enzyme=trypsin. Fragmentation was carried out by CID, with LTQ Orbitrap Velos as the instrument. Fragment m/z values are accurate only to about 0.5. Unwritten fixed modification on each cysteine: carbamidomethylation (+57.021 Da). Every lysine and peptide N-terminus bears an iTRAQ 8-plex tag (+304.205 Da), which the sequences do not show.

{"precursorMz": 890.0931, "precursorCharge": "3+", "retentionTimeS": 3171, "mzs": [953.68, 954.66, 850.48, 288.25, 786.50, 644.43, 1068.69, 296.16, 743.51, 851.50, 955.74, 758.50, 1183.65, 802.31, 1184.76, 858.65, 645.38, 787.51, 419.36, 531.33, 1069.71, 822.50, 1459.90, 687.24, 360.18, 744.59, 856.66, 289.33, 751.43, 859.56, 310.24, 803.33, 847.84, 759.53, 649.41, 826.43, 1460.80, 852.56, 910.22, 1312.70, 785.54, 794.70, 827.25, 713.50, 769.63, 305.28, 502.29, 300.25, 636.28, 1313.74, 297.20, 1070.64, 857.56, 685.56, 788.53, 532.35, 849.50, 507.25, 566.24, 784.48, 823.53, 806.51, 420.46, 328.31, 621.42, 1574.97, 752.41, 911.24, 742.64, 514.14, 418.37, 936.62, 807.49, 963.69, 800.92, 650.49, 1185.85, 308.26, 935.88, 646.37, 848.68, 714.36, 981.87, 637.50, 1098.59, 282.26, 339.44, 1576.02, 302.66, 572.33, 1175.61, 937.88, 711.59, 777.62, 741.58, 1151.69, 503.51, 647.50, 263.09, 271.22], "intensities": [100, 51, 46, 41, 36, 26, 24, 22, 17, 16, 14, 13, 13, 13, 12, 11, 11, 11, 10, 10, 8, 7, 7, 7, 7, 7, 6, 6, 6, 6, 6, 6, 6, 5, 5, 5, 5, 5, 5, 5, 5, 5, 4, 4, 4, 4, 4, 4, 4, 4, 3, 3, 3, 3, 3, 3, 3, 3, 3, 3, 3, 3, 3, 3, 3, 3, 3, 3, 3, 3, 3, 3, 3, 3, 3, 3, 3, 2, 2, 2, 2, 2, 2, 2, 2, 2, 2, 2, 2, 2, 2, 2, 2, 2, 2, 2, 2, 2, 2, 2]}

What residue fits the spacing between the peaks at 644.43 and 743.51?
Observed 99.08, residue mass 99.07, matched to valine (V).

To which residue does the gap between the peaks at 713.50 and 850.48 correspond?
Gap: 136.98 | Match: histidine (H) | Residue mass: 137.06

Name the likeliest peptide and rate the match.
NM(ox)FHPM(ox)DFEDDPLVLNEIR
Estimated probability: 99%

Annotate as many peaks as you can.
271.22 (y2-NH3); 288.25 (y2); 419.36 (b1); 420.46 (b1 M+1); 531.33 (y4); 532.35 (y4 M+1); 644.43 (y5); 645.38 (y5 M+1); 713.50 (b3); 714.36 (b3 M+1); 743.51 (y6); 744.59 (y6 M+1); 800.92 (b10^2); 850.48 (b4); 851.50 (b4 M+1); 856.66 (y7); 857.56 (y7 M+1); 858.65 (b11^2); 936.62 (y8-NH3); 953.68 (y8); 954.66 (y8 M+1); 1068.69 (y9); 1183.65 (y10); 1184.76 (y10 M+1); 1312.70 (y11); 1313.74 (y11 M+1); 1459.90 (y12); 1460.80 (y12 M+1); 1574.97 (y13); 1576.02 (y13 M+1)